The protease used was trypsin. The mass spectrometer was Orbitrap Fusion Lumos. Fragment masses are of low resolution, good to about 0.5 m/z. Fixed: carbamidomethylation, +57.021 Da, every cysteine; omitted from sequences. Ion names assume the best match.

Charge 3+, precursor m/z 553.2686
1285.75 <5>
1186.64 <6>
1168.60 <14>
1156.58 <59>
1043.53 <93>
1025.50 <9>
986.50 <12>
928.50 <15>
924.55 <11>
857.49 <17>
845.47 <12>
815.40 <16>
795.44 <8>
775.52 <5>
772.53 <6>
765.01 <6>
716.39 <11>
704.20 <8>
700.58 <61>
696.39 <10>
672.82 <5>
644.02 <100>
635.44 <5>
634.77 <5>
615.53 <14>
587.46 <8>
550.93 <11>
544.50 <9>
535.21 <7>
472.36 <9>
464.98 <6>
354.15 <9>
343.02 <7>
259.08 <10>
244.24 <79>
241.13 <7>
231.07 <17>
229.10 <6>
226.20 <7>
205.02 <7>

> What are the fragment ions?
y2-H2O 226.20; a2 231.07; b2-H2O 241.13; y2 244.24; b2 259.08; b3-H2O 354.15; y4 472.36; y9++ 550.93; y5 587.46; y10++ 615.53; y11++ 644.02; b6-H2O 696.39; y12++ 700.58; y6 716.39; y13++ 765.01; b7-H2O 795.44; y7 845.47; b8-H2O 924.55; b10-H2O 1168.60; b10 1186.64

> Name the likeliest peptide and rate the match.
1) EELGERVEEDIDPK | 99%

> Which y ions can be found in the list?
y2, y4, y5, y6, y7, y9, y10, y11, y12 and y13.

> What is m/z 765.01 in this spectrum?
Assignment for m/z 765.01: y13++, i.e. the last 13 residues (ELGERVEEDIDPK), charge 2+.